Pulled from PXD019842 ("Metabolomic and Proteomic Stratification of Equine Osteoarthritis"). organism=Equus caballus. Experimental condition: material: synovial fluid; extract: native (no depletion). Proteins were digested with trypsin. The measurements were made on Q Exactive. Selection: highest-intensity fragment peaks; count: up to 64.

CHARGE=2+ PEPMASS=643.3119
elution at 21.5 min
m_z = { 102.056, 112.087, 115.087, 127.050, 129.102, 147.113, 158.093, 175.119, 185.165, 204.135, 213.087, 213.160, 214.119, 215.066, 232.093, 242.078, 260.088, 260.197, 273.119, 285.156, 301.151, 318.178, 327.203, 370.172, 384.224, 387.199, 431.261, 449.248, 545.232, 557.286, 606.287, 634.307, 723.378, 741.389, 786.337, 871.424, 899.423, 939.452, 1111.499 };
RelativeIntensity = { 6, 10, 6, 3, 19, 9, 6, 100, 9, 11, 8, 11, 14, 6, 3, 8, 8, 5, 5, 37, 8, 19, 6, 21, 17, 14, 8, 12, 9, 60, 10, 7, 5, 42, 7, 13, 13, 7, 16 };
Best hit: [Carbamidomethyl]-DSERPSGIPDR
ID confidence: 80%
Other possibilities: D[Carbamidomethyl]SERPSGIPDR (confidence 10%)
Positional isomers that this scan does not fully resolve.
Protein match: Immmunoglobulin lambda light chain variable region (IGL, A0A0A1E417)
Location: 69-79
Protein's organism: Equus caballus
Neutral mass: 1284.609 Da
Fragment assignments (best match):
  175.119 y1
  557.286 y10++
  741.389 y7
  370.172 y3-NH3
  1111.499 b10
  387.199 y3
  899.423 b8
  871.424 a8
  449.248 y8++
  112.087 imm. R-NH3
  545.232 b4
  213.087 int PD
  242.078 b2-H2O
  260.088 b2
  634.307 precursor-H2O++
  786.337 b7
  158.093 y1-NH3
  102.056 imm. E
  723.378 y7-H2O
  273.119 y2-NH3
  232.093 a2